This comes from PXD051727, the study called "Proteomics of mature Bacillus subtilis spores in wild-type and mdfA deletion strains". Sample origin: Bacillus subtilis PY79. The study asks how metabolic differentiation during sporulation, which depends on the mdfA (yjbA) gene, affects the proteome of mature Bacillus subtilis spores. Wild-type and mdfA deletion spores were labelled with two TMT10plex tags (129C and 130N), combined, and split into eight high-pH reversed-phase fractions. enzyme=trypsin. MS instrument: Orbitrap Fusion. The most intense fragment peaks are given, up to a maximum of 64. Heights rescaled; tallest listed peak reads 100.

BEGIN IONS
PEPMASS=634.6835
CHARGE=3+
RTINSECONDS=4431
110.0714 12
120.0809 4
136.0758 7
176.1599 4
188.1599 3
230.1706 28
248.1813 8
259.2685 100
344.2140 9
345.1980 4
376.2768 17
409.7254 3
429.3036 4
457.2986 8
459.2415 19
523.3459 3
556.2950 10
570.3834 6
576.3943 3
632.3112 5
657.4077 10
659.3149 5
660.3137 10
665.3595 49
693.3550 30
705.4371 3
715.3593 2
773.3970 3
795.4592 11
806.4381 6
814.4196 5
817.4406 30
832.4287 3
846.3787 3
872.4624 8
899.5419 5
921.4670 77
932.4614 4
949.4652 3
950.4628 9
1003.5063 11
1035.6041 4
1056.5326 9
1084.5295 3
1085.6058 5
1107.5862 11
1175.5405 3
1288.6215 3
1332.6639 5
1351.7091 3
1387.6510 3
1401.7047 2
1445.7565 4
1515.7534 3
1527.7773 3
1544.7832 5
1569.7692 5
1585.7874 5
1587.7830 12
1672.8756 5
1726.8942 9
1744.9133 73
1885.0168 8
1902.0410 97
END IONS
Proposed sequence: (tmt)-NLLSIEADGSQFK(tmt) with a sodium ion in place of a proton (+21.982 Da); the site is not settled
Est. probability: 0.40
Observed mass: 1901.029 Da
Matched peaks: 376.2768 [y1], 523.3459 [y2], 795.4592 [y5], 932.4614 [y6], 1003.5063 [y7], 1332.6639 [y10], 1445.7565 [y11], 344.2140 [b1], 457.2986 [b2], 570.3834 [b3], 899.5419 [b6], 1107.5862 [b8], 429.3036 [a2], 1902.0410 [parent], 120.0809 [imm(F)], 230.1706 [cleaved tag]